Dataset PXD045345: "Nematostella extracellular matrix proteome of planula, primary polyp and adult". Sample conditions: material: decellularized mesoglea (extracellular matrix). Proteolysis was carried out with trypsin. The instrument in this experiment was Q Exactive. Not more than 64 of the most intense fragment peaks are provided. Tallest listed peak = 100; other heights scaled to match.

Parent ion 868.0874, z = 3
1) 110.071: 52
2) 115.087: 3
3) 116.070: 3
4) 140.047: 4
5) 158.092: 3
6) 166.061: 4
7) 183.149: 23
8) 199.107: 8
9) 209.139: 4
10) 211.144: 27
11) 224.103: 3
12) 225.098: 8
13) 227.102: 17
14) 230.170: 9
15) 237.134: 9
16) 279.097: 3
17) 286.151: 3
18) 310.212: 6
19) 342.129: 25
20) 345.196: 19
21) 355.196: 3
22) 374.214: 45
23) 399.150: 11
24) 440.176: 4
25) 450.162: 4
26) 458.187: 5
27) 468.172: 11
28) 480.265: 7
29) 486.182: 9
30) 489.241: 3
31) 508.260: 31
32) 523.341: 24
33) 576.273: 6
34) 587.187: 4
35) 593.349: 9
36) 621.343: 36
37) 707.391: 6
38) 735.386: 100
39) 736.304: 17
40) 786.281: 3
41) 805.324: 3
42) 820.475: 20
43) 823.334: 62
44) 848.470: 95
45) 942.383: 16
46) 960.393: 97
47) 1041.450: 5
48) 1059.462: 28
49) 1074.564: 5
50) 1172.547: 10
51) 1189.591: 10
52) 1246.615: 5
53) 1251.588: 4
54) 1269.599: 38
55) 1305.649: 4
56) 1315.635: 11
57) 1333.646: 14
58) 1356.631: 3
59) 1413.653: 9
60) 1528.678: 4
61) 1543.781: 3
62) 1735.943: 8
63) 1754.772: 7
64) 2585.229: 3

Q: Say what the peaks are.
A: 110.071 (Imm-H) | 158.092 (y1-NH3) | 183.149 (internal LP-CO) | 199.107 (internal PE-CO) | 209.139 (internal VH-CO) | 211.144 (internal LP) | 225.098 (internal HS) | 227.102 (internal PE) | 230.170 (whole tag) | 237.134 (internal VH) | 286.151 (y2-NH3) | 310.212 (internal PLV) | 342.129 (internal PED) | 345.196 (b1) | 355.196 (internal GSPL) | 374.214 (y3) | 399.150 (internal PEDG) | 480.265 (a2) | 486.182 (internal PEDGS) | 489.241 (y4) | 508.260 (b2) | 576.273 (y5) | 593.349 (a3) | 621.343 (b3) | 707.391 (a4) | 735.386 (b4) | 736.304 (y6) | 805.324 (y7-H2O) | 820.475 (a5) | 823.334 (y7) | 848.470 (b5) | 942.383 (y8-H2O) | 960.393 (y8) | 1041.450 (y9-H2O) | 1059.462 (y9) | 1074.564 (b7) | 1172.547 (y10) | 1189.591 (b8) | 1246.615 (b9) | 1251.588 (y11-H2O) | 1269.599 (y11) | 1305.649 (a10) | 1315.635 (b10-H2O) | 1333.646 (b10) | 1356.631 (y12) | 1413.653 (y13) | 1528.678 (y14) | 1543.781 (b12) | 1754.772 (y16)

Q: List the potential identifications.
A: [TMT6plex]-DYINLPEDGSPLVHSC[Carbamidomethyl]SDAQR
Probability correct: 99%

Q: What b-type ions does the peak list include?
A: b1, b2, b3, b4, b5, b7, b8, b9, b10 and b12.